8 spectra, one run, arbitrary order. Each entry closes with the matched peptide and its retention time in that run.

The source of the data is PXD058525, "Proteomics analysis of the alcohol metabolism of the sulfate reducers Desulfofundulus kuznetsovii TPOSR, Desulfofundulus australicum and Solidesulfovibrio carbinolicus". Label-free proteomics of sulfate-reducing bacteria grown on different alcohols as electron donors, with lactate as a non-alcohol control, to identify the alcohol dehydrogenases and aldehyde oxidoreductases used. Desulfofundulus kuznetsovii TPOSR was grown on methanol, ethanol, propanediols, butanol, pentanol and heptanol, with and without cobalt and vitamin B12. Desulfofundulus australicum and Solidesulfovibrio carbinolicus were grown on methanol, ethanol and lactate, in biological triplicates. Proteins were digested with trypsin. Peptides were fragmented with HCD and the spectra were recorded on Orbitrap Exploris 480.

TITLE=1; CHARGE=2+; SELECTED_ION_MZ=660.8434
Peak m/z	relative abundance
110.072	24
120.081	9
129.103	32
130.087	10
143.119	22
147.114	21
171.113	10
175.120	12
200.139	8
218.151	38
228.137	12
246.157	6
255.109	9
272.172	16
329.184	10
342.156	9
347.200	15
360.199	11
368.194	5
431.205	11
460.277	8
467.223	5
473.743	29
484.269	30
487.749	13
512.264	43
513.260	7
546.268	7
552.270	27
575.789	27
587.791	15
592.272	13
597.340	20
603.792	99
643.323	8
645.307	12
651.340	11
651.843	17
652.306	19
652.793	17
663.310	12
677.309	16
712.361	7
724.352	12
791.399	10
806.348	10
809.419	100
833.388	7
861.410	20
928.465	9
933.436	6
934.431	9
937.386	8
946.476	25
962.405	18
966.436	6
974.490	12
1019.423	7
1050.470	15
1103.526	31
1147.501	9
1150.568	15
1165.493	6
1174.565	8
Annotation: 147.114 is y1, 218.151 is y2, 460.277 is y4, 597.340 is y5, 712.361 is y6, 809.419 is y7, 946.476 is y8, 473.743 is y8++, 1150.568 is y10, 575.789 is y10++, 171.113 is b2, 228.137 is b3, 512.264 is b5, 724.352 is b7, 861.410 is b8, 431.205 is b8++, 974.490 is b9, 487.749 is b9++, 1103.526 is b10, 552.270 is b10++, 1174.565 is b11, 587.791 is b11++, 129.103 is y1-H2O, 130.087 is y1-NH3, 329.184 is y3-H2O, 791.399 is y7-H2O, 928.465 is y8-H2O, 143.119 is a2, 200.139 is a3, 484.269 is a5, 651.843 is parent-H2O++, 342.156 is internal GFH, 592.272 is internal PDHLE, 663.310 is internal PDHLEA, 110.072 is imm H, 120.081 is imm F
Proposed sequence: GIGFHPDHLEAK
Probability: 0.99
Also possible: none
Looks chimeric with: DRLMEMGEGQR (2+, m/z 661.31): 175.120 is y1, 360.199 is y3, 546.268 is y5, 645.307 is b5, 677.309 is y6, 806.348 is y7, 937.386 is y8, 962.405 is b8, 1050.470 is y9
Recorded at 17.2 min

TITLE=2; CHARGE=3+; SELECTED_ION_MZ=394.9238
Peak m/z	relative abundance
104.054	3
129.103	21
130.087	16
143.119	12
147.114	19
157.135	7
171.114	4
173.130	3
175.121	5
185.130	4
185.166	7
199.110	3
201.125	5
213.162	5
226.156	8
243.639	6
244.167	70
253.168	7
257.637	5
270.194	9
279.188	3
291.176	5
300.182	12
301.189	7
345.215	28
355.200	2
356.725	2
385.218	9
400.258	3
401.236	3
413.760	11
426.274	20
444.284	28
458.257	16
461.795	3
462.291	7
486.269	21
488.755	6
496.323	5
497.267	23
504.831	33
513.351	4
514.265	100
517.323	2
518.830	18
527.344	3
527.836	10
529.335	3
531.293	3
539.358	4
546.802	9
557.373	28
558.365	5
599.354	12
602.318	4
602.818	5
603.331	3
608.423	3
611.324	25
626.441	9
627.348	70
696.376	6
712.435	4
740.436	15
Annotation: 147.114 is y1, 513.351 is y4, 626.441 is y5, 270.194 is b2, 401.236 is b3, 458.257 is b4, 413.760 is b7++, 462.291 is b8++, 518.830 is b9++, 129.103 is y1-H2O, 130.087 is y1-NH3, 496.323 is y4-NH3, 253.168 is b2-NH3, 104.054 is imm M
Proposed sequence: RLMGVLRPLK
Probability: 0.99
Also possible: none
Looks chimeric with: LRDEILVTPK (3+, m/z 395.24): 244.167 is y2, 345.215 is y3, 444.284 is y4, 514.265 is b4, 557.373 is y5, 627.348 is b5, 740.436 is b6
Recorded at 19.4 min

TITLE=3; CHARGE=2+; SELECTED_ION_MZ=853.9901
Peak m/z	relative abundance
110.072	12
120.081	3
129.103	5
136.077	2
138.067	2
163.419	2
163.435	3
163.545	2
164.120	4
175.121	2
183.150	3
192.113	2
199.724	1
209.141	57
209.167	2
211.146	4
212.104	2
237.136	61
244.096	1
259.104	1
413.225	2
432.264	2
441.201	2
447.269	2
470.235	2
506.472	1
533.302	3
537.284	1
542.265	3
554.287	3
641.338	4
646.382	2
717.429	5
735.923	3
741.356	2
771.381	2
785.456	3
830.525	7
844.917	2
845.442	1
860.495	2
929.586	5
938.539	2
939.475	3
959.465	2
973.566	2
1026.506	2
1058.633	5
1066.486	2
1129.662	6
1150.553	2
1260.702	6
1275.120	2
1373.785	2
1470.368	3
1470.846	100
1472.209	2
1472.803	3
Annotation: 175.121 is y1, 432.264 is y4, 533.302 is y5, 646.382 is y6, 717.429 is y7, 830.525 is y8, 929.586 is y9, 1058.633 is y10, 1129.662 is y11, 1260.702 is y12, 1373.785 is y13, 1470.846 is y14, 735.923 is y14++, 785.456 is y15++, 237.136 is b2, 447.269 is b4, 209.141 is a2, 183.150 is internal PL-CO, 211.146 is internal PL, 413.225 is internal PLMA, 542.265 is internal PLMAE, 641.338 is internal PLMAEV, 110.072 is imm H
Proposed sequence: HVPLMAEVLALTGLSR
Probability: 0.99
Also possible: none
Recorded at 50.0 min

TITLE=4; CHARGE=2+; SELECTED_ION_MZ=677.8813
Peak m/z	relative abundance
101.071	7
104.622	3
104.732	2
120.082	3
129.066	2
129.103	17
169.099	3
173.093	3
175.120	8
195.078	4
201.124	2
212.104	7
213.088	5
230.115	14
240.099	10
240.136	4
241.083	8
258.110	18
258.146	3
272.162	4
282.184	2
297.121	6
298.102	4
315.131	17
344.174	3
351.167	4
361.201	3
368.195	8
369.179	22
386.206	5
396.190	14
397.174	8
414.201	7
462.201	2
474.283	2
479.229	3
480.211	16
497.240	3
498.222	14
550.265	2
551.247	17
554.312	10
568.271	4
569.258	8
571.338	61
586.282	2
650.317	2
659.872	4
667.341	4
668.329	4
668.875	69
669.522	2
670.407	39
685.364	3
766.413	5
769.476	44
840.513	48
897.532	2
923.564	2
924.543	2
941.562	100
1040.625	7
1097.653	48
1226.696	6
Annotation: 175.120 is y1, 361.201 is y2, 474.283 is y3, 571.338 is y4, 670.407 is y5, 769.476 is y6, 840.513 is y7, 941.562 is y8, 1040.625 is y9, 1097.653 is y10, 1226.696 is y11, 258.110 is b2, 315.131 is b3, 414.201 is b4, 586.282 is b6, 344.174 is y2-NH3, 554.312 is y4-NH3, 924.543 is y8-NH3, 240.099 is b2-H2O, 241.083 is b2-NH3, 297.121 is b3-H2O, 298.102 is b3-NH3, 396.190 is b4-H2O, 397.174 is b4-NH3, 497.240 is b5-H2O, 498.222 is b5-NH3, 568.271 is b6-H2O, 569.258 is b6-NH3, 667.341 is b7-H2O, 668.329 is b7-NH3, 766.413 is b8-H2O, 101.071 is a1, 230.115 is a2, 386.206 is a4, 668.875 is parent-H2O++, 173.093 is internal TA, 201.124 is internal VT, 240.136 is internal GVT-H2O, 258.146 is internal GVT, 272.162 is internal VTA
Proposed sequence: QEGVTAVVPLWR
Probability: 0.99
Also possible: none
Recorded at 34.0 min

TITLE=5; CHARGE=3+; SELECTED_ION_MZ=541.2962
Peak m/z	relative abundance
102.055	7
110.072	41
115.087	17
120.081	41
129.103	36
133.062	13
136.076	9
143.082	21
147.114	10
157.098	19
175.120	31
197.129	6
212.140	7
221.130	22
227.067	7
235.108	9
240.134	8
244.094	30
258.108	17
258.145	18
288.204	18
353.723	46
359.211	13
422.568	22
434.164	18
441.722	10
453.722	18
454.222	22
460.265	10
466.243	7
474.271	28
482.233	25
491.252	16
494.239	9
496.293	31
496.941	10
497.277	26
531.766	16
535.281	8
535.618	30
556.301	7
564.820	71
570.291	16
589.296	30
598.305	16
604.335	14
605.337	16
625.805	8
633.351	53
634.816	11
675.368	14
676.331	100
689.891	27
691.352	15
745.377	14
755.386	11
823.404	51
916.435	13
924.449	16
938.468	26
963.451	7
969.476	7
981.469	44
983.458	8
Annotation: 175.120 is y1, 353.723 is y5++, 496.293 is y8++, 564.820 is y9++, 633.351 is y10++, 422.568 is y10+++, 689.891 is y11++, 460.265 is y11+++, 244.094 is b2, 494.239 is b4, 916.435 is b8, 227.067 is b2-NH3, 466.243 is a4, 535.618 is parent-NH3+++, 491.252 is internal DLYV, 110.072 is imm H, 136.076 is imm Y
Proposed sequence: DQLHHGLDLYVRR
Probability: 0.99
Also possible: none
Looks chimeric with: VGTFSDGEIR (2+, m/z 540.77): 157.098 is b2, 258.145 is b3, 288.204 is y2, 474.271 is y4, 589.296 is y5, 676.331 is y6, 823.404 is y7, 924.449 is y8, 981.469 is y9
Recorded at 20.0 min

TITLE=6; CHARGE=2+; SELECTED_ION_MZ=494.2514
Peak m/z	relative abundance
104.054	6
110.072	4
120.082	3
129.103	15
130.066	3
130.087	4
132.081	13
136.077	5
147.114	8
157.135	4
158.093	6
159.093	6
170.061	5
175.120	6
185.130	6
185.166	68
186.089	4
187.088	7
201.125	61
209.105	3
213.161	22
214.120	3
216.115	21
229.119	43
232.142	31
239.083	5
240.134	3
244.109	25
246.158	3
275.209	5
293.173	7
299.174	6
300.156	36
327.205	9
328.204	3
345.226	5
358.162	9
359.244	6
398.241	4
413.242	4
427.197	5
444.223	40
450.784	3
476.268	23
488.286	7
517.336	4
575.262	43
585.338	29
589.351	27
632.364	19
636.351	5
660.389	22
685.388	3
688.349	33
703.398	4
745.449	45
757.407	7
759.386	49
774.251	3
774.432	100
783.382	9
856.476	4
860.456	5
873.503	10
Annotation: 175.120 is y1, 232.142 is y2, 444.223 is y4, 575.262 is y5, 688.349 is y6, 759.386 is y7, 229.119 is b2, 300.156 is b3, 413.242 is b4, 158.093 is y1-NH3, 427.197 is y4-NH3, 201.125 is a2, 104.054 is imm M
Proposed sequence: DLALMPDGR
Probability: 0.99
Also possible: none
Recorded at 26.9 min

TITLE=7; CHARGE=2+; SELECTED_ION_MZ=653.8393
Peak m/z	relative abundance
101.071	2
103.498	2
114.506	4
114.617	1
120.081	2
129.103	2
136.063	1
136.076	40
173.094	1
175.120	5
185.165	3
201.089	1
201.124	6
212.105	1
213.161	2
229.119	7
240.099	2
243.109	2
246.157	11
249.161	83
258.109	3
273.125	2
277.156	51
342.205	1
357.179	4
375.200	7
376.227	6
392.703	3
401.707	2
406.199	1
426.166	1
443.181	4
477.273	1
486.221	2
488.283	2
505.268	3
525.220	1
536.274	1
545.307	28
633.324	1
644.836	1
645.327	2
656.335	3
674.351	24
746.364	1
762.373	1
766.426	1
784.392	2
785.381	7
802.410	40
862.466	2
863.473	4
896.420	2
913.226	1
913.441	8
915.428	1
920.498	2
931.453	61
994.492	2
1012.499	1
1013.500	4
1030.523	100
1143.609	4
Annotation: 175.120 is y1, 246.157 is y2, 375.200 is y3, 488.283 is y4, 545.307 is y5, 674.351 is y6, 802.410 is y7, 401.707 is y7++, 931.453 is y8, 1030.523 is y9, 1143.609 is y10, 277.156 is b2, 376.227 is b3, 505.268 is b4, 633.324 is b5, 762.373 is b6, 656.335 is y6-H2O, 784.392 is y7-H2O, 785.381 is y7-NH3, 392.703 is y7-H2O++, 913.441 is y8-H2O, 1012.499 is y9-H2O, 1013.500 is y9-NH3, 249.161 is a2, 477.273 is a4, 644.836 is parent-H2O++, 645.327 is parent-NH3++, 173.094 is internal EA-CO, 185.165 is internal IV-CO, 201.089 is internal EA, 201.124 is internal VE-CO, 213.161 is internal IV, 229.119 is internal VE, 240.099 is internal EQ-H2O, 258.109 is internal EQ, 342.205 is internal IVE, 357.179 is internal VEQ, 486.221 is internal VEQE, 101.071 is imm Q, 136.076 is imm Y
Proposed sequence: YIVEQEGLEAR
Probability: 0.99
Also possible: none
Recorded at 21.8 min

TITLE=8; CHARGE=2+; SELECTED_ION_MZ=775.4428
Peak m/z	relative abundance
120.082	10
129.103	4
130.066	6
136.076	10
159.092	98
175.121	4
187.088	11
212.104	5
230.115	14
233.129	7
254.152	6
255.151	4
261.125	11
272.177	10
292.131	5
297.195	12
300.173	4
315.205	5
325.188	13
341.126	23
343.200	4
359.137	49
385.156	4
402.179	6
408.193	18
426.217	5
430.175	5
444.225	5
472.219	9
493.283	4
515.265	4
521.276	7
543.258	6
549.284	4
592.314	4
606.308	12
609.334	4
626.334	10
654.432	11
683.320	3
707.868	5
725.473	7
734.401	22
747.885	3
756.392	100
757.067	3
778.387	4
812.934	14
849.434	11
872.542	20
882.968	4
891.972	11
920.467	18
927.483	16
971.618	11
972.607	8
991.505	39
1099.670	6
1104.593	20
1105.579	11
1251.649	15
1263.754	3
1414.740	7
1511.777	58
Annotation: 175.121 is y1, 654.432 is y6, 725.473 is y7, 872.542 is y8, 971.618 is y9, 1099.670 is y10, 254.152 is internal PGV, 325.188 is internal APGV, 120.082 is imm F, 136.076 is imm Y, 159.092 is imm W
Proposed sequence: WTYQVFAPGVLLR
Probability: 0.90
Also possible: none
Looks chimeric with: GDWIAGTIPYFIAADKGGMVSR (3+, m/z 775.73): 359.137 is b3, 543.258 is b5, 549.284 is y5, 606.308 is y6, 734.401 is y7, 849.434 is y8, 920.467 is y9, 991.505 is y10, 1104.593 is y11, 1511.777 is y14
Recorded at 44.0 min